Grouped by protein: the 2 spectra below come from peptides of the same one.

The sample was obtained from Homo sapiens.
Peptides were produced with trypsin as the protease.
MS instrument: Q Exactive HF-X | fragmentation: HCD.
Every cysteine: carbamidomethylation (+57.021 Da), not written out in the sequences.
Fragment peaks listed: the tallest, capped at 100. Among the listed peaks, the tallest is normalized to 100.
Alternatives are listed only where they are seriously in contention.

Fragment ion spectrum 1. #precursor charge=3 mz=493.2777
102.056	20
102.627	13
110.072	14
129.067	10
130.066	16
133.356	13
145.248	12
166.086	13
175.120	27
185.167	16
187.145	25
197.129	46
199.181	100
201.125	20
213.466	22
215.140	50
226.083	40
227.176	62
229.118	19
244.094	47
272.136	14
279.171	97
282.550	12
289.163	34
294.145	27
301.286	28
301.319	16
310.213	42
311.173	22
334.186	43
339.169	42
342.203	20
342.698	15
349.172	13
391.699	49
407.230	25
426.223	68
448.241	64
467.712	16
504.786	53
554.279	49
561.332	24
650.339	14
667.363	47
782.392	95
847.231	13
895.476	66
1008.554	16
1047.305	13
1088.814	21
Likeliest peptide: ENLLLLDLQHNR, 99%
Annotated peaks:
199.18,int LL-CO
782.39,y6
426.22,y3
895.48,y7
448.24,y7++
227.18,int LL
504.79,y8++
391.70,y6++
554.28,y4
244.09,b2
667.36,y5
334.19,y5++
339.17,b3-H2O
226.08,b2-H2O
289.16,y2
175.12,y1
561.33,y9++
102.06,a1
342.20,int LLD
201.13,int LD-CO
229.12,int LD
1008.55,y8
650.34,y5-NH3
110.07,immonium H
272.14,y2-NH3

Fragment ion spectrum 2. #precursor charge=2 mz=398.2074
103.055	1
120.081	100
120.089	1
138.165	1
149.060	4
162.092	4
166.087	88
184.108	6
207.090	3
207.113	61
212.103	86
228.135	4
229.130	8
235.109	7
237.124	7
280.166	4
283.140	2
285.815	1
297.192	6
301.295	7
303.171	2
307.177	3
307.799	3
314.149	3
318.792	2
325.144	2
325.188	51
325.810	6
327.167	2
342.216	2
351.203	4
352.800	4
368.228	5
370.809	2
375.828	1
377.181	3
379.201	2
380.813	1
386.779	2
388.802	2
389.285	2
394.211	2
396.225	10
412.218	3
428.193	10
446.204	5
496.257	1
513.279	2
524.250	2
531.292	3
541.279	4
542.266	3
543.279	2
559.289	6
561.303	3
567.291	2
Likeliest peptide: SFPNLAF, 85%; anything else, 15%
Annotated peaks:
120.08,immonium F
166.09,y1
212.10,int PN
207.11,a2
325.19,int PNL
396.23,int PNLA
428.19,b4-H2O
235.11,b2
237.12,y2
184.11,int PN-CO
559.29,b5
446.20,b4
228.14,int NL
541.28,b5-H2O
561.30,y5
531.29,a5
542.27,b5-NH3
314.15,b3-H2O

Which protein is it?
Prolargin (PRELP, P51888).

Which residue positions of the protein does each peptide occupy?
ENLLLLDLQHNR (195-206), SFPNLAF (264-270).

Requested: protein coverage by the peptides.
Sequence coverage is 5% (19 of 382 residues).